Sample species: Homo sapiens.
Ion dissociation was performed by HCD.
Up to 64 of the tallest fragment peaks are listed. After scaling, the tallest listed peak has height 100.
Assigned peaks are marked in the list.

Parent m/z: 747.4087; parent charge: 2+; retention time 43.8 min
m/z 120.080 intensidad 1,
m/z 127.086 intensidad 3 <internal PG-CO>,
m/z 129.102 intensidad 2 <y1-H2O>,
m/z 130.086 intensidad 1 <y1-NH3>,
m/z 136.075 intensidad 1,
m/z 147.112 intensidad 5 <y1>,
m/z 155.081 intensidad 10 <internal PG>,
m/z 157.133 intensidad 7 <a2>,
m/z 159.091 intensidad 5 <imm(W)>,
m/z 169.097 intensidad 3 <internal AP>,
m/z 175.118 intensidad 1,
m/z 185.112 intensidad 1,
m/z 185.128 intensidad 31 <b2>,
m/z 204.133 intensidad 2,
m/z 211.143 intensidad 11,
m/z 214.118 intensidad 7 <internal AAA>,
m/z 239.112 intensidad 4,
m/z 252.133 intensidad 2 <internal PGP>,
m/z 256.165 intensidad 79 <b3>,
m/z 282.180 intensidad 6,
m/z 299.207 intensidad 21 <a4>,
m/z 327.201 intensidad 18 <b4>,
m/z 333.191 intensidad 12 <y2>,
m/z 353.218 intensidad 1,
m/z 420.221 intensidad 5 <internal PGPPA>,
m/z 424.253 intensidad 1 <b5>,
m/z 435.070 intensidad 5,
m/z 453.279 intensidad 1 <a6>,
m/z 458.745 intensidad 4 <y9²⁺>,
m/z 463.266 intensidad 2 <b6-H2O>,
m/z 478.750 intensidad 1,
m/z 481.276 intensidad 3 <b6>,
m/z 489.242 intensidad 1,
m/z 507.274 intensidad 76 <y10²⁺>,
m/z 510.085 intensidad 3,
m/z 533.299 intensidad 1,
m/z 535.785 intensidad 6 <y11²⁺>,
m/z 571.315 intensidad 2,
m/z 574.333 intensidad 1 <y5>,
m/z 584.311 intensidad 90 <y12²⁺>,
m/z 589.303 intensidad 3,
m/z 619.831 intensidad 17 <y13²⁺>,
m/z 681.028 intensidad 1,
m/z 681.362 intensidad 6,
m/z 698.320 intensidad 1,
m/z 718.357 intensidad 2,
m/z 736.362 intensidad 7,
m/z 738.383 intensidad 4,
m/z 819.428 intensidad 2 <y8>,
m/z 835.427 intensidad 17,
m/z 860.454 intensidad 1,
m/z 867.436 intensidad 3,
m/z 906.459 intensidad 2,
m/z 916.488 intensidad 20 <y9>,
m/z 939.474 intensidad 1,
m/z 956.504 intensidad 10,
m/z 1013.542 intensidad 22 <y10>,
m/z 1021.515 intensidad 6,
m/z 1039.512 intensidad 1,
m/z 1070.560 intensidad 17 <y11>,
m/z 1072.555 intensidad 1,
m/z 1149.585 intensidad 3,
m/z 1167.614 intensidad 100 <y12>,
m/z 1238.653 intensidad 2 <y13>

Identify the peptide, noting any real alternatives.
LAAAPGPPASSAAVWK
Match probability: 99%
Not ruled out: none

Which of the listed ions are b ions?
b2, b3, b4, b5 and b6.

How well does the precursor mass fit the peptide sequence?
The error is -0.6 ppm relative to the theoretical m/z of 747.4092.

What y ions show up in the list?
y1, y2, y5, y8, y9, y10, y11, y12 and y13.